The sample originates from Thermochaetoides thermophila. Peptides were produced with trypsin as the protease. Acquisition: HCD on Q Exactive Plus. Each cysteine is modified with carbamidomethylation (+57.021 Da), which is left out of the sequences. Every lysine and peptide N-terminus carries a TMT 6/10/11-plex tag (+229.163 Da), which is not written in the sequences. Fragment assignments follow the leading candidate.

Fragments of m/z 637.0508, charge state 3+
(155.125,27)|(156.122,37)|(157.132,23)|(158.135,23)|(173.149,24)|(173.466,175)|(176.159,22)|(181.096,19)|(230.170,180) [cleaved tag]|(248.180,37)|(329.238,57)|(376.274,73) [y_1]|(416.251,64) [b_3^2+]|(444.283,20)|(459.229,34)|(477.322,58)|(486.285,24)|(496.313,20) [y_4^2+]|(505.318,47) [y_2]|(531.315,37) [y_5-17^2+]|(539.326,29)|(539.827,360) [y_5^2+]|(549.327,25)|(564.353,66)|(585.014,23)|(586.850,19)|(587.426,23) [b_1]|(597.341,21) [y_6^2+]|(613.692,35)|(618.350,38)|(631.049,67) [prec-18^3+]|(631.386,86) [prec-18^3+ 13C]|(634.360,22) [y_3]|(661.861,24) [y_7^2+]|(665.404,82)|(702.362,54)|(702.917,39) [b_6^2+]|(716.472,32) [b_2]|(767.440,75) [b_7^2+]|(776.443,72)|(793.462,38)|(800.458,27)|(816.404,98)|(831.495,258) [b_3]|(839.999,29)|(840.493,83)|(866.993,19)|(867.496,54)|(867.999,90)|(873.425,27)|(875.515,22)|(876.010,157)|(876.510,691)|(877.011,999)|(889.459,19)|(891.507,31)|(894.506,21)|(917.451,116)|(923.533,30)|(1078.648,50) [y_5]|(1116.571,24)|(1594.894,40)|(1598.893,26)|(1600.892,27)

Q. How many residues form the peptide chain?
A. It has 8 residues.

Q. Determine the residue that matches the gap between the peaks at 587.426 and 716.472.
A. Gap: 129.046 | Match: glutamate (E) | Residue mass: 129.043

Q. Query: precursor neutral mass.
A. Subtract 1.00728 from the m/z and multiply the result by 3: 1908.131 Da.

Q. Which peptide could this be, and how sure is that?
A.
- KEDSKEEK (99%)

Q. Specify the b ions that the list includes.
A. b1, b2, b3, b6 and b7.